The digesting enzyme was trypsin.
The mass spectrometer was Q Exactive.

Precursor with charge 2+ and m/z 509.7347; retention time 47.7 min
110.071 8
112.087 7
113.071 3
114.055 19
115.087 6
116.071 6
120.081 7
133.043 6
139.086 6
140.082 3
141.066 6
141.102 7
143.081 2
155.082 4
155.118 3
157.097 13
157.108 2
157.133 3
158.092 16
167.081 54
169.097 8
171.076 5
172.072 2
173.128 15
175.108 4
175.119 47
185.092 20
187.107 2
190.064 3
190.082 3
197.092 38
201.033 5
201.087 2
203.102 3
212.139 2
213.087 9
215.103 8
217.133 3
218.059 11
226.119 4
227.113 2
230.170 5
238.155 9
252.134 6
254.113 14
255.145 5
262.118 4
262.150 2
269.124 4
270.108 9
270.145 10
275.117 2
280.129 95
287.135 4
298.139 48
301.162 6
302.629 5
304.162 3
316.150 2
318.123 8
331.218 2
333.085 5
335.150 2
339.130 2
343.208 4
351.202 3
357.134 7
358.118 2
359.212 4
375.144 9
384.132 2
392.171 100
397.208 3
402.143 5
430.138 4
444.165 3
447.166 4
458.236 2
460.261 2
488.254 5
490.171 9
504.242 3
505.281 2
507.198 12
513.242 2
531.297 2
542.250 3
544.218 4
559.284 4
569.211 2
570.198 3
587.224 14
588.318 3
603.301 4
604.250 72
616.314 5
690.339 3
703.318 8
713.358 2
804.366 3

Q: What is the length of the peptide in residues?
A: The peptide has 9 residues.

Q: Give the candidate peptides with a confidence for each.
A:
1. [Acetyl]-ATTVPDGC[Carbamidomethyl]R, probability 99%

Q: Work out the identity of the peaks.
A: 175.119: y1; 335.150: y2; 392.171: y3; 507.198: y4; 604.250: y5; 302.629: y5(2+); 703.318: y6; 804.366: y7; 114.055: b1; 215.103: b2; 316.150: b3; 157.108: y1-18; 158.092: y1-17; 318.123: y2-17; 375.144: y3-17; 490.171: y4-17; 587.224: y5-17; 197.092: b2-18; 298.139: b3-18; 397.208: b4-18; 187.107: a2; 175.108: internal TT-28; 185.092: internal PD-28; 190.064: internal GC[Carbamidomethyl]-28; 203.102: internal TT; 213.087: internal PD; 218.059: internal GC[Carbamidomethyl]; 270.108: internal PDG; 333.085: internal DGC[Carbamidomethyl]; 430.138: internal PDGC[Carbamidomethyl]; 112.087: Imm-R-17; 133.043: Imm-C(cam)

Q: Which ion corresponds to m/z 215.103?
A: m/z 215.103 is b2: the first 2 residues (AT), charge 1+.